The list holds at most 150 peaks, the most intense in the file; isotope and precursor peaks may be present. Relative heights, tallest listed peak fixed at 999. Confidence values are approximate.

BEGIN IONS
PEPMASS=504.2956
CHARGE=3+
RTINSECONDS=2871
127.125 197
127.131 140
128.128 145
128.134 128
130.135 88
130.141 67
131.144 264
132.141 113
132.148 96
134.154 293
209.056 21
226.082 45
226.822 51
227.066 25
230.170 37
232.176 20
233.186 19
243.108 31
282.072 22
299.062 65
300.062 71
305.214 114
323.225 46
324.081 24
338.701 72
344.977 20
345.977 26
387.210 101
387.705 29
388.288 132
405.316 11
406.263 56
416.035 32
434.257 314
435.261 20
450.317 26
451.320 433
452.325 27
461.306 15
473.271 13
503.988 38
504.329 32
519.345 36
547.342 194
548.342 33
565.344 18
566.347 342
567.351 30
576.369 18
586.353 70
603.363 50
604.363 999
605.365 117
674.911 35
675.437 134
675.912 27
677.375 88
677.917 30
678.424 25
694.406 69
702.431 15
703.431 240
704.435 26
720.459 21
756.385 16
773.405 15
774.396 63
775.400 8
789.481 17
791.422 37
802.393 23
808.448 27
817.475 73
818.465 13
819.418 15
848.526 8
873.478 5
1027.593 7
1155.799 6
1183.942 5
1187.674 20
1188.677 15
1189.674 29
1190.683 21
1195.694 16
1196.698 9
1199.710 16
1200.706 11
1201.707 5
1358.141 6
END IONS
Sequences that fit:
#1 [TMTpro]-ELGVNQDK[TMTpro]: 99%
Modifications: a TMTpro tag on the N-terminus and a TMTpro tag on K8 | Theoretical neutral mass: 1509.8648 Da | Share of listed intensity explained: 78% | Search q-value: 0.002 | Observed mass: 1509.865 Da | Residues whose order the peaks leave open: none
Interpreted peaks:
451.320  y1
566.347  y2
694.406  y3
808.448  y4
434.257  b1
547.342  b2
604.363  b3
703.431  b4
817.475  b5
677.375  y3-NH3
338.701  y3-H2O^2
791.422  y4-NH3
586.353  b3-H2O
406.263  a1
519.345  a2
576.369  a3
675.437  a4
789.481  a5
243.108  internal-NQ
305.214  cleaved tag
127.125  reporter
127.131  reporter
128.128  reporter
128.134  reporter
130.135  reporter
130.141  reporter
131.144  reporter
132.141  reporter
132.148  reporter
134.154  reporter
435.261  b1+i
452.325  y1+i
548.342  b2+i
567.351  y2+i
605.365  b3+i
704.435  b4+i

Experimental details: Digestion: trypsin. The mass spectrometer used for acquisition was Orbitrap Fusion Lumos.